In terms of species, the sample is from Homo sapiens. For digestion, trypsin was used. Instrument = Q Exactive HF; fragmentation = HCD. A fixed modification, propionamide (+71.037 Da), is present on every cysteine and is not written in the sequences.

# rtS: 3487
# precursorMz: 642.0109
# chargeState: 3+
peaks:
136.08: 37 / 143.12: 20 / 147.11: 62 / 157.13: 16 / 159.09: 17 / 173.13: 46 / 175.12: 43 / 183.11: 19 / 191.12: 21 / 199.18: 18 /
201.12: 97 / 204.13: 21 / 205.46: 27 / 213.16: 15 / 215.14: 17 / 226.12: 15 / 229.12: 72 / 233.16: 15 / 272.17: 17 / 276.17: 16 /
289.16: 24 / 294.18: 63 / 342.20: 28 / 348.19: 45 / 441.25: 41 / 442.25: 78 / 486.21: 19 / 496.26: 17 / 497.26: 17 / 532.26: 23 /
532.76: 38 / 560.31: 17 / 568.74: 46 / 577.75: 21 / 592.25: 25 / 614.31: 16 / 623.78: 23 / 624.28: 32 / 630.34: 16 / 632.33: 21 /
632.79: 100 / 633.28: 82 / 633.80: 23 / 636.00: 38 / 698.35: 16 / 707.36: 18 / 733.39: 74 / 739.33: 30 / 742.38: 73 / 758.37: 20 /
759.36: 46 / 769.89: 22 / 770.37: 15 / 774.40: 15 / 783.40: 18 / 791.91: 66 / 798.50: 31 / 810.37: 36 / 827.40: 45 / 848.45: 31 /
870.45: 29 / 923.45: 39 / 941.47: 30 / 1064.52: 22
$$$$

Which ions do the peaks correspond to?
175.12 → y1
201.12 → a2
229.12 → b2
289.16 → y2
342.20 → b3
632.33 → y5
633.80 → y11-H2O++
636.00 → prec-H2O+++
698.35 → y12-NH3++
733.39 → y6
742.38 → y13++
783.40 → y14-NH3++
791.91 → y14++
848.45 → y15++
870.45 → y7
941.47 → y8

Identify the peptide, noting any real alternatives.
* EVIVAKDEVAHTLTENR: 99%

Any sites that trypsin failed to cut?
1, on the C-terminal side of K6.

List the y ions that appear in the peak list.
y1, y2, y5, y6, y7, y8, y13, y14 and y15.